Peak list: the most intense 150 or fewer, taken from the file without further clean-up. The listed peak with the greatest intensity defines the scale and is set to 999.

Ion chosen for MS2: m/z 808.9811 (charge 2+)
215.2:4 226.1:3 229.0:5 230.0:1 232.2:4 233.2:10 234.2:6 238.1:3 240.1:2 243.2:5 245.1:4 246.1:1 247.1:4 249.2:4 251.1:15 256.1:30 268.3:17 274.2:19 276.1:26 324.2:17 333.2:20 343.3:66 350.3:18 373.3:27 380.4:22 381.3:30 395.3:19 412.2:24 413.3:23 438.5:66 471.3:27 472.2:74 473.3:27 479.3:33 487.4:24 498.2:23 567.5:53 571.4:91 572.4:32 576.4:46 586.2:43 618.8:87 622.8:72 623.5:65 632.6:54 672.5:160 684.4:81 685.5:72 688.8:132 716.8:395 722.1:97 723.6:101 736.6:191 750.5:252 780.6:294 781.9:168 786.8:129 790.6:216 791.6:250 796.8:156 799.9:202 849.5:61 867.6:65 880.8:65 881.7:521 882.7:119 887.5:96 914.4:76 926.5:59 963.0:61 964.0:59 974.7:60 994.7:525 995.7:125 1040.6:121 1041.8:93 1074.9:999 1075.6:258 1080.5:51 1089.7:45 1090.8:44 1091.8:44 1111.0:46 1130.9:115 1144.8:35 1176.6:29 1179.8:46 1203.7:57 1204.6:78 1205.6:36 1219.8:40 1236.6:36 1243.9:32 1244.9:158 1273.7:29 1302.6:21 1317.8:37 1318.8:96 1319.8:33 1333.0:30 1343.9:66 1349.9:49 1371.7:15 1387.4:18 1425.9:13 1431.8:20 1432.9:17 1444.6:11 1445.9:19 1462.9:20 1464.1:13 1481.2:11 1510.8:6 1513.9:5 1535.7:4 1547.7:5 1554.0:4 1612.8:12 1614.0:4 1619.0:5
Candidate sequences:
- SSVVNK[+8.0142]LTGGVEGLLK[+8.0142]	firm
Molecular formula: C58[13C]12H125N15[15N]4O23
Calculated monoisotopic mass: 1615.9480 Da
Backbone bonds with an ion: 13 of 15
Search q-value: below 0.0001
Neutral mass: 1615.948 Da
Residues the ladder does not order: G10-V11
Identified fragments:
  268.3 y(2)
  381.3 y(3)
  438.5 y(4)
  567.5 y(5)
  723.6 y(7)
  780.6 y(8)
  881.7 y(9)
  994.7 y(10)
  1130.9 y(11)
  1244.9 y(12)
  1343.9 y(13)
  672.5 y(13)++
  722.1 y(14)++
  373.3 b(4)
  487.4 b(5)
  623.5 b(6)
  736.6 b(7)
  1179.8 b(12)
  1349.9 b(14)
  1462.9 b(15)
  1219.8 b(13)-NH3
  799.9 precursor-H2O++
  882.7 y(9) M+1
  995.7 y(10) M+1
  1464.1 b(15) M+1

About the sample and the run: Species sampled: Staphylococcus aureus subsp. aureus str. Newman. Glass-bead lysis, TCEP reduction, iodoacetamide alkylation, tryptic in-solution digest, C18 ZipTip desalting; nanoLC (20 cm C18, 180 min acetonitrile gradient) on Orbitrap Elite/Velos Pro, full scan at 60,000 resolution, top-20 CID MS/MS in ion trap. Conditions of this sample: strain: Newman; material: cells; medium: chemically defined medium without methionine; treatment: methionine addition after methionine deprivation; dose: 10 mM methionine. Digestion was done with trypsin. Expect fragment mass errors of up to 0.5 m/z.